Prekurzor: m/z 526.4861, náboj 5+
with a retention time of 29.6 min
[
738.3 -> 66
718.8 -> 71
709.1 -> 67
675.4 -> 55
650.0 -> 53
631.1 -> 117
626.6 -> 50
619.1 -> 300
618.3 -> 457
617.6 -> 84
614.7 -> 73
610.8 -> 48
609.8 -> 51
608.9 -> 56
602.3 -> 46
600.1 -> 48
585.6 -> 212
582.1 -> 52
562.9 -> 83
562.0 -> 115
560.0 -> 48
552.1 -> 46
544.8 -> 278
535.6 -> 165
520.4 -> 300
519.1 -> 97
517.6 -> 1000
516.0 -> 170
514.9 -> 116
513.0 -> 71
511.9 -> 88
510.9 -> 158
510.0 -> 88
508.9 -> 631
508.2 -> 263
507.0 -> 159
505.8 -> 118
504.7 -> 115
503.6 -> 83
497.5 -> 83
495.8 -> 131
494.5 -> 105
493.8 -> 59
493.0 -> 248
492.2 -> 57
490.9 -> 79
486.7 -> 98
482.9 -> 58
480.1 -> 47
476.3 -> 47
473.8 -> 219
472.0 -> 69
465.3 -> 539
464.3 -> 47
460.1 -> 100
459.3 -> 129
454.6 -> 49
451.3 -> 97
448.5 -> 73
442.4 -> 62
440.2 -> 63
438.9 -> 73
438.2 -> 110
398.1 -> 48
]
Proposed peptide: [TMTpro]-SQSMHASSN[Deamidated]GGSHATK[TMTpro]K[TMTpro]
Reliability: highly likely, 90%
Lower-ranked matches: n/a
Modified residues: a TMTpro tag on the N-terminus, deamidation on N9, a TMTpro tag on K16 and a TMTpro tag on K17 | Elemental formula: C91[13C]21H185N27[15N]6O36S | Theoretical neutral mass: 2627.3907 Da | Backbone bonds with an ion: 5 of 16 | Source protein: SUN domain-containing ossification factor (SUCO, Q9UBS9) | Residues: 286-302 | Protein's organism: Homo sapiens | Measured neutral mass: 2627.394 Da | Order not fixed by the main ion series: S1-Q2, S3-M4, H5-S7, S8-N9, G10-K16
Labelled peaks: 451.3 -> y1, 465.3 -> y8 3+, 517.6 -> b7 2+, 520.4 -> b2, 618.3 -> b9 2+, 738.3 -> b4

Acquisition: Sample organism: Homo sapiens. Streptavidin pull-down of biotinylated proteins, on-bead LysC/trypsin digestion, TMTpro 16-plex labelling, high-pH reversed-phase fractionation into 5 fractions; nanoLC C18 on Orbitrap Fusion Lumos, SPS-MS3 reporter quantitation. The sample: strain: neuroblastoma cell line expressing inducible ALK-BirA*; material: cells; extract: streptavidin pull-down of biotinylated proteins. Peptides were produced with trypsin as the protease. Note that the data were acquired on Orbitrap Fusion Lumos with CID fragmentation. Expect fragment mass errors of up to 0.5 m/z.